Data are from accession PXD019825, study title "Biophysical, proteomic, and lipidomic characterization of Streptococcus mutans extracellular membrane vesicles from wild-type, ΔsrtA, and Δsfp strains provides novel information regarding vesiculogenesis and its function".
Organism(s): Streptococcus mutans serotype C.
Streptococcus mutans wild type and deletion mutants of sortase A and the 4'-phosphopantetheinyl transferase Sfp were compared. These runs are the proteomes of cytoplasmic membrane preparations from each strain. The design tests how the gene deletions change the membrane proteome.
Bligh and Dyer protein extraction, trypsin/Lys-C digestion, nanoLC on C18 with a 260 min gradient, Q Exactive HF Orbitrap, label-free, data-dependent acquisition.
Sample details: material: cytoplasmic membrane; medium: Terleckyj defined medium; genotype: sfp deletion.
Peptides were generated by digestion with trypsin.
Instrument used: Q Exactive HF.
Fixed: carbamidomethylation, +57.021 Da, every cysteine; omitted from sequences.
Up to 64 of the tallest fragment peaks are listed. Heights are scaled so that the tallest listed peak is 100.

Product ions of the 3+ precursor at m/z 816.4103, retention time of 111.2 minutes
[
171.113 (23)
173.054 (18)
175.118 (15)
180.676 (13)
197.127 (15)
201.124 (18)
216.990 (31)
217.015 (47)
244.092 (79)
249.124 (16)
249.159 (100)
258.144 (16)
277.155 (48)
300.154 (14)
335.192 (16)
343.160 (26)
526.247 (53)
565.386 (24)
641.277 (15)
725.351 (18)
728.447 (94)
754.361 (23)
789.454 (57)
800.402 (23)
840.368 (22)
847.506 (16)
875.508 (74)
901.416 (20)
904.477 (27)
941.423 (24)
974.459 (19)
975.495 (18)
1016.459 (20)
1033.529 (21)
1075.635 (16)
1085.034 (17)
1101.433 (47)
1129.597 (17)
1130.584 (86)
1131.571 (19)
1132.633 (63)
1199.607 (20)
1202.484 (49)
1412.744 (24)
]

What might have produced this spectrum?
1. RVPVLYFLSGLTCTDENFSTK | 99%

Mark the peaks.
728.45	b6
875.51	b7
1132.63	b10
1202.48	y10
1101.43	y9
941.42	y8
565.39	b5
840.37	y7
725.35	y6
1075.64	b9
335.19	y3
258.14	internal LSG

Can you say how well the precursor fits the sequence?
Using the theoretical m/z of 816.4140, one obtains an error of -4.6 ppm.